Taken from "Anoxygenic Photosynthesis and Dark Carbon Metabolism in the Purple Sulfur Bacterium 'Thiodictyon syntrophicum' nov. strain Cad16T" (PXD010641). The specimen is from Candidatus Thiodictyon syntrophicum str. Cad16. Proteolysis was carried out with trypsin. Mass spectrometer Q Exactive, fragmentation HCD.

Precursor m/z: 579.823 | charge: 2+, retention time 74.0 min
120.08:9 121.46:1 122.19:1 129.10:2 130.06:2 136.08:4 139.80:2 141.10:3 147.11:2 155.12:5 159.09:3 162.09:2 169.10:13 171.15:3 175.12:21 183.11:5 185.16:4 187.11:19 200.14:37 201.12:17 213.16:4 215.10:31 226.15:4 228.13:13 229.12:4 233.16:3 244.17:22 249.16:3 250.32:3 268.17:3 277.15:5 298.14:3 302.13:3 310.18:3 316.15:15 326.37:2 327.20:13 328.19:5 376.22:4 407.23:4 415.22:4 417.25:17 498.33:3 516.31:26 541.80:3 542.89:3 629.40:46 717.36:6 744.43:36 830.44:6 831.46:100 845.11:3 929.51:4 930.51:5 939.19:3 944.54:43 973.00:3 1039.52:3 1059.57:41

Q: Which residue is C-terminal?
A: Arginine [R].

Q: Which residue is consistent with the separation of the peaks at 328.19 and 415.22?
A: The gap comes to 87.03. The residue that fits is serine (S), residue mass 87.03.

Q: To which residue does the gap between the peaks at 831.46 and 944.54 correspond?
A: They sit 113.08 apart, and that matches leucine or isoleucine (L/I) (residue mass 113.08).

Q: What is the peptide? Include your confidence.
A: VDISDLVIER (prob. 0.99)

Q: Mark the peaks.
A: 831.46 -> y7, 629.40 -> y5, 944.54 -> y8, 1059.57 -> y9, 744.43 -> y6, 215.10 -> b2, 516.31 -> y4, 175.12 -> y1, 187.11 -> a2, 201.12 -> internal IS, 417.25 -> y3, 316.15 -> internal DIS, 183.11 -> internal IS-H2O, 328.19 -> b3, 229.12 -> internal DI, 407.23 -> y7-H2O 2+, 415.22 -> b4, 185.16 -> internal LV-CO, 213.16 -> internal LV, 298.14 -> internal DIS-H2O, 310.18 -> b3-H2O
Likely also present: NLVIYFYPK (2+), giving 147.11 -> y1, 228.13 -> b2, 244.17 -> y2, 327.20 -> b3, 717.36 -> y5, 830.44 -> y6, 929.51 -> y7